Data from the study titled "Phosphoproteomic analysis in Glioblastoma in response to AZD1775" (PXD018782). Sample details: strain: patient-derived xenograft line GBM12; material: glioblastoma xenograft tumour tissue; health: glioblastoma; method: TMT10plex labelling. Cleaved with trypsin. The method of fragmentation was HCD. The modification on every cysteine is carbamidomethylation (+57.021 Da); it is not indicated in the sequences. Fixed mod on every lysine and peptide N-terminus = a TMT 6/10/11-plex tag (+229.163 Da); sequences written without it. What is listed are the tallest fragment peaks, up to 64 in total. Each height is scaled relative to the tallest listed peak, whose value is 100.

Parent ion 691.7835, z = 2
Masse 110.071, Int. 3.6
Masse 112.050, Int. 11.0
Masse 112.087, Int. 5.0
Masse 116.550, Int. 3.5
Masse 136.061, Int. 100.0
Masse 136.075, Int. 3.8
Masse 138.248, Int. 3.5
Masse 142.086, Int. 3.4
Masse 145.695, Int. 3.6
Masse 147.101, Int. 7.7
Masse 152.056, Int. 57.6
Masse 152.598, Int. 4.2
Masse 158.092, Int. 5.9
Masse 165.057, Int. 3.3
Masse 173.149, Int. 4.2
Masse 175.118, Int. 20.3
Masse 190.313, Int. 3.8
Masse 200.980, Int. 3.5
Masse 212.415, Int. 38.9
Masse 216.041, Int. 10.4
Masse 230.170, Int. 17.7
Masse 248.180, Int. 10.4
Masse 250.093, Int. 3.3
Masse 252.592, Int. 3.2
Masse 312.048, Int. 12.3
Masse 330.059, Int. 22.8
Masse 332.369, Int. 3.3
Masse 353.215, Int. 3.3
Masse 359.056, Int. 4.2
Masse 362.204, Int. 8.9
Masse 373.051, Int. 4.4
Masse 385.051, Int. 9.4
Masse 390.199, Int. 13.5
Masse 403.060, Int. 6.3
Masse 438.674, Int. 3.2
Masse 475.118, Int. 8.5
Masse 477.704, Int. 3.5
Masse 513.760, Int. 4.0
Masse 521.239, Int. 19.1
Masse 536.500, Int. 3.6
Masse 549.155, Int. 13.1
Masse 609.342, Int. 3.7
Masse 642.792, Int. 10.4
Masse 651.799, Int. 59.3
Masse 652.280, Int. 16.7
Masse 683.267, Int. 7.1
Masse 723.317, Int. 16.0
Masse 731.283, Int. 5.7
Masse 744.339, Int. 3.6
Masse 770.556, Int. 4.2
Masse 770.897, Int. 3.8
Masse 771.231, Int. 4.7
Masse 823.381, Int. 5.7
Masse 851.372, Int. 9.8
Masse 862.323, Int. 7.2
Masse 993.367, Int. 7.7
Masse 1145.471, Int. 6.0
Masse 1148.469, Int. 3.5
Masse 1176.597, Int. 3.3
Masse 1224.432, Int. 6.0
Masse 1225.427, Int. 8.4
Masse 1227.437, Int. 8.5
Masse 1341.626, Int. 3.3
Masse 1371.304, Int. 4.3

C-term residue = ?
R (arginine).

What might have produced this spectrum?
CMMAQY[+79.9663]NR - almost certain, 99%

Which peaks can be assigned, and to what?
[(175.12, "y1"), (731.28, "y5"), (862.32, "y6"), (993.37, "y7"), (390.20, "b1"), (521.24, "b2"), (652.28, "b3"), (723.32, "b4"), (851.37, "b5"), (158.09, "y1-NH3"), (362.20, "a1"), (823.38, "a5"), (642.79, "p-H3PO4++"), (683.27, "p-NH3++"), (112.09, "imm(R-NH3)"), (136.08, "imm(Y)"), (216.04, "imm(Y(ph))"), (230.17, "whole tag")]